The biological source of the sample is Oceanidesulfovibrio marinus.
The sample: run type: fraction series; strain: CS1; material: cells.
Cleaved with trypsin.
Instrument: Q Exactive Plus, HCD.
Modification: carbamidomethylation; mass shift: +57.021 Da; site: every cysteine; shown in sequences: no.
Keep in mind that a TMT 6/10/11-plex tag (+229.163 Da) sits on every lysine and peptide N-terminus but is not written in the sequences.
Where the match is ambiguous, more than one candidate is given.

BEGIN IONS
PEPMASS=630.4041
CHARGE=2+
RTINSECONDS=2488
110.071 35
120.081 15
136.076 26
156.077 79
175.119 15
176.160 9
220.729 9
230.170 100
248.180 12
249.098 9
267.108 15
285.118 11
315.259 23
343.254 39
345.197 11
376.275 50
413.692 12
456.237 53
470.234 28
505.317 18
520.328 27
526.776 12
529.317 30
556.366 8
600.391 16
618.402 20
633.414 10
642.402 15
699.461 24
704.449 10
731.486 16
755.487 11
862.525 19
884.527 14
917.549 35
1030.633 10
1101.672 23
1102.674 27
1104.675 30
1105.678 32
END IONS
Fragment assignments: 376.28 = y1 +K, 505.32 = y2 +E, 618.40 = y3 +L, 731.49 = y4 +I, 917.55 = y6 +GE, 343.25 = b1 +I, 529.32 = b3 +GE, 642.40 = b4 +I, 755.49 = b5 +L, 884.53 = b6 +E, 600.39 = y3-H2O, 315.26 = a1, 230.17 = tag ion
Proposed sequence: IGEILEK [99%]
Calculated monoisotopic mass: 1258.7902 Da
Error: +2.7 ppm
Backbone bonds with an ion: 5 of 6
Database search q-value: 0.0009
Precursor neutral mass: 1258.794 Da
Stretches of unproven order: G2-E3